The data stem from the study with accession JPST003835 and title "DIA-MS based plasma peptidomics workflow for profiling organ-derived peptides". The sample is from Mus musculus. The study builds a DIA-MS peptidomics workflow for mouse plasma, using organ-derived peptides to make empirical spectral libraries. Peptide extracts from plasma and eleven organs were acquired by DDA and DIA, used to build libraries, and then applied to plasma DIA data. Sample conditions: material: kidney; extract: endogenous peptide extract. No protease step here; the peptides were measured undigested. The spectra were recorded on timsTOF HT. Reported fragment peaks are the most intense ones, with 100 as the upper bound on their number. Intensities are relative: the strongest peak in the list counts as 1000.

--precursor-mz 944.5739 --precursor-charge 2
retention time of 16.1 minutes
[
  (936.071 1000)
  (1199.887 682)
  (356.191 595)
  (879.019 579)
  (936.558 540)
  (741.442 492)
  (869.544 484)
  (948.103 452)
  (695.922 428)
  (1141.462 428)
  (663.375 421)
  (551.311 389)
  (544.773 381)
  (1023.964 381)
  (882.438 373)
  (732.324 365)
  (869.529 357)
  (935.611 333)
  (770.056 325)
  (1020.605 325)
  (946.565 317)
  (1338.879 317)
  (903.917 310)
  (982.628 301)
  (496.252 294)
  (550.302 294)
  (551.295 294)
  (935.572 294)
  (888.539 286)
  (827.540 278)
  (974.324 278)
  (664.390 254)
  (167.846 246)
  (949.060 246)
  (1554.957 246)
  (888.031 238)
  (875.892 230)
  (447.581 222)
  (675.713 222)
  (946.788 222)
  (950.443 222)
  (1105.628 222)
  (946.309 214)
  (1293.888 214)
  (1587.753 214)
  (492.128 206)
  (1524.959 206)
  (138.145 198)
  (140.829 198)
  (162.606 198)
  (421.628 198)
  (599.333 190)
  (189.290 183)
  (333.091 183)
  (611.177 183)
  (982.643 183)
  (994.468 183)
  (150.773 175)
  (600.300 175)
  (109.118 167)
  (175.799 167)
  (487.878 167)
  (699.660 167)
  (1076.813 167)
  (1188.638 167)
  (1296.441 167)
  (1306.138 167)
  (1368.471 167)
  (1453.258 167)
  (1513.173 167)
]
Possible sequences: {"KILEEKKLSRLPPSHL": "90%"}
Modified residues: none | Formula: C86H150N24O23 | Precursor error: +1.4 ppm | Matched intensity: 22% | Bond coverage: 7 of 15 | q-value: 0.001 | Species: Mus musculus | Precursor neutral mass: 1887.133 Da
Peaks accounted for:
y3: 356.191
y5: 550.302
y6: 663.375
b6: 741.442
b7: 869.544
b8: 982.628
b15²⁺: 879.019
parent-H2O²⁺: 935.572
parent-NH3²⁺: 936.071